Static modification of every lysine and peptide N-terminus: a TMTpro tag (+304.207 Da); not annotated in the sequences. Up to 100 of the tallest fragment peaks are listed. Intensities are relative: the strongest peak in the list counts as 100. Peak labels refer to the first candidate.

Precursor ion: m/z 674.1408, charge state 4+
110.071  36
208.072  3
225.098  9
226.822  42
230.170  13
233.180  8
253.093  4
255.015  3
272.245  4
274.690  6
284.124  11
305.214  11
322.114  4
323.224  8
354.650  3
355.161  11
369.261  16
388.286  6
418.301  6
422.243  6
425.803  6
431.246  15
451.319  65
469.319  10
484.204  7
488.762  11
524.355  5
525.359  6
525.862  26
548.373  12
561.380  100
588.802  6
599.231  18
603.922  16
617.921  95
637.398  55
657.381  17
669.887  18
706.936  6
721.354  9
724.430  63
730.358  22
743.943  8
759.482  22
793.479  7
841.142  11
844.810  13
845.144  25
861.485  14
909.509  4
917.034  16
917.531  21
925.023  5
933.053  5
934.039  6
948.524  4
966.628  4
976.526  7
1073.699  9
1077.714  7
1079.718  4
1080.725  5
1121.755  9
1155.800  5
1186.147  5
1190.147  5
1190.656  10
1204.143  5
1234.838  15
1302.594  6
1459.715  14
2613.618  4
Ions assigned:
  110.071 H immonium
  225.098 internal-HS
  253.093 internal-DH
  284.124 internal-PGE
  305.214 tag ion
  355.161 internal-PGEA
  369.261 b1^2+
  422.243 y4-H2O^2+
  425.803 b2^2+
  431.246 y4^2+
  451.319 y1
  469.319 b3^2+
  484.204 internal-PGEAE
  488.762 y5^2+
  525.862 b4^2+
  561.380 b5^2+
  588.802 y7^2+
  599.231 internal-PGEAED
  617.921 b6^2+
  637.398 y2
  657.381 b13^3+
  669.887 p-NH3^4+
  721.354 y10-H2O^2+
  724.430 y3
  730.358 y10^2+
  759.482 b9^2+
  861.485 y4
  917.034 b12^2+
  917.531 b12^2+ isotope
  976.526 y5
  1121.755 b5
  1234.838 b6
  1459.715 y10
Shortlist:
- KISLALPGEAEDHSWK, 0.99
Modified residues: only the fixed ones | Formula: C104[13C]21H200N24[15N]6O34 | Theoretical neutral mass: 2692.5370 Da | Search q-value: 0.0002 | Protein match: 30S ribosomal protein S1 (B9G79_12765, A0A1Z3NA98) | Location: 359-374 | Protein's organism: Bdellovibrio bacteriovorus | Observed mass: 2692.534 Da

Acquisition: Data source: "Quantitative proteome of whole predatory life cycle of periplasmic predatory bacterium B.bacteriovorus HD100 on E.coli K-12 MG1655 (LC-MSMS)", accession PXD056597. Species of origin: Bdellovibrio bacteriovorus HD100. Recorded for this sample: strain: HD100 and K-12 MG1655; material: cell pellet; genotype: wild type; medium: Ca/HEPES buffer. Enzyme used for proteolysis: trypsin. Run on Orbitrap Fusion Lumos.